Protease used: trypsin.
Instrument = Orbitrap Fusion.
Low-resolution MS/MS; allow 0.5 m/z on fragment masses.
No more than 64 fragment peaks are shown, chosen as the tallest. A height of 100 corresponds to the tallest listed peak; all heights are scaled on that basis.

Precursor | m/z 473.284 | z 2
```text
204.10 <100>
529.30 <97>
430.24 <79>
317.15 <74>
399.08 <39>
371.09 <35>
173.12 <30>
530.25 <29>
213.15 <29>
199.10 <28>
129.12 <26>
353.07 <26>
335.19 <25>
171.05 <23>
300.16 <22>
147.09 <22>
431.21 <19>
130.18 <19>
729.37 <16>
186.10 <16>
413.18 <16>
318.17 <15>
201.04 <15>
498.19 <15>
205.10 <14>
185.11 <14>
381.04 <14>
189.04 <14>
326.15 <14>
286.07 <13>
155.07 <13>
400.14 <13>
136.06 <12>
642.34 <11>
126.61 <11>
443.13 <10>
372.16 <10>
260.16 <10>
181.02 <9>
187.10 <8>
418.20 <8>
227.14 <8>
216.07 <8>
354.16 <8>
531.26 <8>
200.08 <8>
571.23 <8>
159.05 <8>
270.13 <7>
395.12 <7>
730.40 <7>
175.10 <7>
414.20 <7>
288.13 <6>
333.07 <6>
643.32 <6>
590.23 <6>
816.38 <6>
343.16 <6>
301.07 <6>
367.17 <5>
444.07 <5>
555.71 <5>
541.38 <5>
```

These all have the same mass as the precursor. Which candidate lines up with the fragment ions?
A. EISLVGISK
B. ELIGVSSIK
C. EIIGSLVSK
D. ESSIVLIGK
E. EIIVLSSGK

ESSIVLIGK, listed as D.

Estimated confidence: very high
Labelled peaks:
204.10  y2
529.30  y5
430.24  y4
317.15  y3
399.08  b4-H2O
530.25  y5 13C
199.10  b2-H2O
129.12  y1-H2O
300.16  y3-NH3
147.09  y1
431.21  y4 13C
729.37  y7
186.10  y2-H2O
413.18  y4-NH3
498.19  b5-H2O
189.04  a2
286.07  b3-H2O
400.14  b4-H2O 13C
642.34  y6
730.40  y7 13C
643.32  y6 13C
816.38  y8